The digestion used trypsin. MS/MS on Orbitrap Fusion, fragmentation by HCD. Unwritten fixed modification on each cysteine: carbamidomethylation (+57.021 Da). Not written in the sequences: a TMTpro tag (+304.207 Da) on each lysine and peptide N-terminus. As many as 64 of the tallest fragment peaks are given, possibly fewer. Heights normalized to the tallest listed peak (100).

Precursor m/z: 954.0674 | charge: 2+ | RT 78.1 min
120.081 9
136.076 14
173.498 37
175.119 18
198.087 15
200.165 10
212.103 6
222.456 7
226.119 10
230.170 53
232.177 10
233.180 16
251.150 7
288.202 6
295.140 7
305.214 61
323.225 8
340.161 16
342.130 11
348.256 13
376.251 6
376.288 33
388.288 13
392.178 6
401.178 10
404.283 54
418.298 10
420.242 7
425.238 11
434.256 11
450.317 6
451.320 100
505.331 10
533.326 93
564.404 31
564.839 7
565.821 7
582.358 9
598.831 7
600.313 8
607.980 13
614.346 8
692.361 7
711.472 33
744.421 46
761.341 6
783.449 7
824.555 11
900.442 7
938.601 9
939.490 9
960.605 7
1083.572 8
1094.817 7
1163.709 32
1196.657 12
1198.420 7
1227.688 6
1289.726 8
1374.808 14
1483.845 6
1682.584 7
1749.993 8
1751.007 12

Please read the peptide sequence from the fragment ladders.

Precursor neutral mass is 1906.120 Da (m/z 954.0674, charge state 2+).

y ions read from the C-terminal end; the starting point is water plus a proton (19.018):
y1 451.320: +432.302 = K(+304.21)
y2 564.404: +113.084 = L/I
y3 711.472: +147.068 = F
y4 824.555: +113.083 = L/I
y5 938.601: +114.046 = N
y7 1163.709: +225.108 = possibly P + Q
y9 1374.808: +211.099 = possibly N + P
Subtracting the last y ion from MH+: 532.32 = possibly D + L/I, or E + V, or M + P, after taking off the terminal +304.21

b ladder from the N-terminus, baseline proton = 1.007:
b1 404.283: +403.276 = V with the terminal +304.21
b2 533.326: +129.043 = E
b4 744.421: +211.095 = possibly N + P
b? 1083.572: +339.151 = a stretch that the mass alone does not identify
b? 1196.657: +113.085 = L/I
Final b -> MH+ less water: 692.46 = a stretch that the mass alone does not identify

Combined: VE<211.095><225.108>NLFLK. These steps give only the mass of each gap. Each L may be isoleucine.

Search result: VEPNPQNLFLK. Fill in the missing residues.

PN accounts for the 211.095 gap (calc. 211.096).
PQ accounts for the 225.108 gap (calc. 225.111).
Its calculated mass is 1906.117 Da, and the precursor gives 1906.120.

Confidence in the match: 99%
Peaks accounted for: 451.320 y1; 533.326 b2; 305.214 intact tag; 404.283 b1; 744.421 b4; 711.472 y3; 376.288 a1; 1163.709 y7; 564.404 y2; 340.161 NPQ internal; 1374.808 y9; 1196.657 b8; 824.555 y4; 226.119 PQ internal; 505.331 a2; 120.081 imm. F; 582.358 y7++; 938.601 y5; 1083.572 b7; 600.313 PQNLF internal; 212.103 PN internal